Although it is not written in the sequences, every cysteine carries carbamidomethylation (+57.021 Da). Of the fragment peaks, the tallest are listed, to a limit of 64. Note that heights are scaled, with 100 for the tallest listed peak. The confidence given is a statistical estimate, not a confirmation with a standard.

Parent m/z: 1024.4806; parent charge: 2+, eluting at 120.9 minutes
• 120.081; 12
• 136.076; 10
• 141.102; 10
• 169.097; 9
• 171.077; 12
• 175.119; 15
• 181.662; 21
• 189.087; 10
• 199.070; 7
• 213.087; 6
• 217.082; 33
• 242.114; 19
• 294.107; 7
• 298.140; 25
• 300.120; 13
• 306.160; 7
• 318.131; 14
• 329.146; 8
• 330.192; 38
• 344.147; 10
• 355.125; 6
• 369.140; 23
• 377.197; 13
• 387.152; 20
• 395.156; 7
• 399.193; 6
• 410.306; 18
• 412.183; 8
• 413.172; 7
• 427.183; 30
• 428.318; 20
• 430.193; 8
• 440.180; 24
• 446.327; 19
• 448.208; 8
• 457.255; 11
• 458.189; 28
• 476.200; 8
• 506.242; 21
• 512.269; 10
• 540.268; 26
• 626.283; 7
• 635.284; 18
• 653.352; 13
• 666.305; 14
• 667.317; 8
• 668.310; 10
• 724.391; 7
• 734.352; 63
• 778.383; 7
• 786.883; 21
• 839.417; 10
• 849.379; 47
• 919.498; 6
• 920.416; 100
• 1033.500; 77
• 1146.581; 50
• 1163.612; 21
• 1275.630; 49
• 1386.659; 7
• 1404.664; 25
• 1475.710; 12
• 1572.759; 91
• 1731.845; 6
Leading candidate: SETSAPAEELLADVEEAMR, probability 0.99
Calculated monoisotopic mass: 2046.9416 Da; Error: +2.5 ppm; Explained intensity: 70%; Bonds covered: 16 of 18; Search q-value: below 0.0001; Protein: Conserved protein (Rv1466, O53157); Protein positions: 2-20; Neutral mass: 2046.947 Da
Ion assignments:
* 175.119 = y1
* 306.160 = y2
* 377.197 = y3
* 506.242 = y4
* 635.284 = y5
* 734.352 = y6
* 849.379 = y7
* 920.416 = y8
* 1033.500 = y9
* 1146.581 = y10
* 1275.630 = y11
* 1404.664 = y12
* 1475.710 = y13
* 1572.759 = y14
* 786.883 = y14++
* 217.082 = b2
* 318.131 = b3
* 476.200 = b5
* 1386.659 = y12-H2O
* 199.070 = b2-H2O
* 300.120 = b3-H2O
* 387.152 = b4-H2O
* 458.189 = b5-H2O
* 626.283 = b7-H2O
* 189.087 = a2
* 448.208 = a5
* 141.102 = internal AP-CO
* 169.097 = internal AP
* 298.140 = internal PAE
* 344.147 = internal DVE
* 427.183 = internal PAEE
* 540.268 = internal PAEEL
* 653.352 = internal PAEELL

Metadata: The sample was prepared from Mycobacterium tuberculosis H37Rv. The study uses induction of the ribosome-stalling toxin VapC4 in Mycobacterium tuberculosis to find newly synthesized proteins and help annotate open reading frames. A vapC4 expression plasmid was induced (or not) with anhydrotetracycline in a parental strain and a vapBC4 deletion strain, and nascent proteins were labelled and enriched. Proteolysis: trypsin. Instrument | Orbitrap Eclipse.